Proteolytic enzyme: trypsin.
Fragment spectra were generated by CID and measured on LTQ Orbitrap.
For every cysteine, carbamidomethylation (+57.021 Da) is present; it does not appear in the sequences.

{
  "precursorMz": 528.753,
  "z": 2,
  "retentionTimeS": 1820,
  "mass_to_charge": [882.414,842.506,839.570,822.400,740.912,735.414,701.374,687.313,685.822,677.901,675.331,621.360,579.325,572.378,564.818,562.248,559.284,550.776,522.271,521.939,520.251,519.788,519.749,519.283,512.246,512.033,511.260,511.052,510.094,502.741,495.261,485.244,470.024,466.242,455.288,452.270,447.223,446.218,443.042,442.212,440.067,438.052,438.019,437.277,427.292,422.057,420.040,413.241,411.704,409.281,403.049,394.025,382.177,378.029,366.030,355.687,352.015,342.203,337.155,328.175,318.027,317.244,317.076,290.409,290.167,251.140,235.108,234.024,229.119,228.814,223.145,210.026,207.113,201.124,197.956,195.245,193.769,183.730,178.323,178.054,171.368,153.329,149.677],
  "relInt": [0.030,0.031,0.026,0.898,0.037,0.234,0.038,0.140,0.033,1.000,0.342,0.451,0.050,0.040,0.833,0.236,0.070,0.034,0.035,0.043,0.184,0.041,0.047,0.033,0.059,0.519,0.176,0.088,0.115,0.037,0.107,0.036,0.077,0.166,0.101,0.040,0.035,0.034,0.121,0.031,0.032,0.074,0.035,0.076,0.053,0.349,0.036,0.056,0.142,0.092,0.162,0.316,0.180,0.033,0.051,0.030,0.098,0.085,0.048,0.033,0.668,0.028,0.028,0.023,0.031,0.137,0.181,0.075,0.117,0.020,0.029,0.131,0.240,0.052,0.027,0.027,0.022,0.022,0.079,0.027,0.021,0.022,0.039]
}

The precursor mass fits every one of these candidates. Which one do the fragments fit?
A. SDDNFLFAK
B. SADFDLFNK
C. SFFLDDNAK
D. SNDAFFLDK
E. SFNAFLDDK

It is C, SFFLDDNAK. Matched b and y fragment ions: 1 for A, 1 for B, 9 for C, 1 for D and 4 for E.

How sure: very high
What each peak is: 201.124 [y2-NH3], 207.113 [a2], 235.108 [b2], 382.177 [b3], 411.704 [y7^2], 447.223 [y4], 485.244 [y8^2], 495.261 [b4], 519.749 [prec-H2O^2], 562.248 [y5], 675.331 [y6], 822.400 [y7]